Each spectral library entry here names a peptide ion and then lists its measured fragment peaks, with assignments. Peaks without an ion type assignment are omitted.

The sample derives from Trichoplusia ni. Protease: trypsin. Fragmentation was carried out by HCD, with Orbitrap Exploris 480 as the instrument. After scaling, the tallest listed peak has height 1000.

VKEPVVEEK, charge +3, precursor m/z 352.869
129.103 / 1000 (y1-H2O)
504.269 / 683 (y4)
387.190 / 588 (y3-H2O)
258.147 / 464 (y2-H2O)
276.157 / 421 (y2)
147.114 / 333 (y1)
357.215 / 292 (b3)
130.087 / 276 (y1-NH3)
454.269 / 256 (b4)
405.200 / 250 (y3)
228.173 / 217 (b2)
229.119 / 180 (VE internal)
700.393 / 152 (y6)
553.340 / 141 (b5)
426.273 / 133 (a4)
201.125 / 125 (VE-CO internal)
355.201 / 97 (KEP internal)
209.094 / 87 (EP-H2O internal)
259.094 / 85 (EE internal)
227.639 / 72 (b4 2+)
252.639 / 69 (y4 2+)
339.205 / 63 (b3-H2O)
535.327 / 51 (b5-H2O)
227.104 / 48 (EP internal)
340.190 / 47 (b3-NH3)
436.259 / 42 (b4-H2O)
536.311 / 40 (b5-NH3)
358.166 / 37 (VEE internal)
231.099 / 36 (EE-CO internal)
Confidence: very strong

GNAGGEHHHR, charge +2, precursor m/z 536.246
175.120 / 1000 (y1)
172.073 / 987 (b2)
829.387 / 928 (y7)
312.180 / 867 (y2)
449.239 / 842 (y3)
450.716 / 667 (y8 2+)
586.300 / 607 (y4)
415.196 / 519 (y7 2+)
900.424 / 489 (y8)
772.365 / 347 (y6)
527.736 / 339 (precursor-NH3 2+)
155.046 / 261 (b2-NH3)
623.258 / 178 (b7)
732.323 / 166 (a8)
760.317 / 159 (b8)
595.263 / 156 (a7)
507.738 / 154 (y9 2+)
243.111 / 153 (b3)
386.686 / 144 (y6 2+)
527.242 / 142 (precursor-H2O 2+)
897.378 / 112 (b9)
812.364 / 105 (y7-NH3)
275.127 / 99 (HH internal)
869.383 / 95 (a9)
499.224 / 90 (y9-NH3 2+)
158.094 / 90 (y1-NH3)
441.710 / 89 (y8-H2O 2+)
283.105 / 86 (b4-NH3)
432.213 / 83 (y3-NH3)
144.078 / 78 (a2)
226.083 / 78 (b3-NH3)
295.153 / 75 (y2-NH3)
186.088 / 73 (NA internal)
340.127 / 73 (b5-NH3)
406.191 / 69 (y7-H2O 2+)
606.228 / 68 (b7-NH3)
743.288 / 56 (b8-NH3)
349.170 / 53 (y5-H2O 2+)
883.400 / 50 (y8-NH3)
442.206 / 49 (y8-NH3 2+)
312.132 / 48 (b7 2+)
247.132 / 42 (HH-CO internal)
157.110 / 40 (y1-H2O)
Confidence: very strong